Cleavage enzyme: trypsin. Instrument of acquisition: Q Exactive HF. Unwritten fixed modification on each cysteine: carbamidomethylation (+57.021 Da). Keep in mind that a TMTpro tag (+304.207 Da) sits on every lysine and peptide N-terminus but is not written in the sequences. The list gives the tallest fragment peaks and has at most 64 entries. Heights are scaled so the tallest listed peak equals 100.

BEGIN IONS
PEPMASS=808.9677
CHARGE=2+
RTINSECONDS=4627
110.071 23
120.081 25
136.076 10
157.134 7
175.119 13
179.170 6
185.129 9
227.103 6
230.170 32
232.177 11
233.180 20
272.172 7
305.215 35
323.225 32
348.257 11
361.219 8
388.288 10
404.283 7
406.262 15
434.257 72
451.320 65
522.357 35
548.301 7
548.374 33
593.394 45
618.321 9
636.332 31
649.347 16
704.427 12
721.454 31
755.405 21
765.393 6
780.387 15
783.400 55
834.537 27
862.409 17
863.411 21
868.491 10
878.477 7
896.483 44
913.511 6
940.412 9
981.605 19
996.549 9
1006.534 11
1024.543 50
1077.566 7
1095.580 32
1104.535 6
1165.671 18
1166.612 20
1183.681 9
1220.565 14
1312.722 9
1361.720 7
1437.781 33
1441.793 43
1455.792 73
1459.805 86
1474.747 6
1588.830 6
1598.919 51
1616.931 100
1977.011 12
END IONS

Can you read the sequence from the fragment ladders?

Neutral mass 1615.921 Da (precursor m/z 808.9677, 2+).

y series | from C-terminus | start H2O + H+ (19.018):
y1 451.320: +432.302 = K(+304.21)
y2 522.357: +71.037 = A
y3 593.394: +71.037 = A
y4 721.454: +128.060 = Q
y5 834.537: +113.083 = L/I
y6 981.605: +147.068 = F
y 1183.681: +202.076 = possibly A + M, or D + S, or T + T
Subtracting the last y ion from MH+: 433.25 = E with the terminal +304.21

b series, read from the N-terminus, starting from a proton (1.007):
b1 434.257: +433.250 = E with the terminal +304.21
b 636.332: +202.075 = possibly A + M, or D + S
b 783.400: +147.068 = F
b 896.483: +113.083 = L/I
b 1024.543: +128.060 = Q
b 1095.580: +71.037 = A
b 1166.612: +71.032 = A
Subtracting water and the last b ion from MH+: 432.31 = K(+304.21)

That gives E[202.075]FLQAAK; these steps do not settle the rest. Any L could be I.

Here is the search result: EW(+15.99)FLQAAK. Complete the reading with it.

W(+15.99) weighs 202.074, for the gap of 202.075.
Whole peptide: calculated 1615.922 Da, measured 1615.921.

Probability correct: 0.90
What each peak is:
1616.931 p
434.257 b1
451.320 y1
783.400 b3
1024.543 b5
593.394 y3
896.483 b4
305.215 intact tag
522.357 y2
1095.580 b6
721.454 y4
636.332 b2
834.537 y5
120.081 Imm-F
755.405 a3
1166.612 b7
981.605 y6
406.262 a1
704.427 y4-17
1006.534 b5-18
868.491 a4
618.321 b2-18
1183.681 y7
996.549 a5
1077.566 b6-18
878.477 b4-18
765.393 b3-18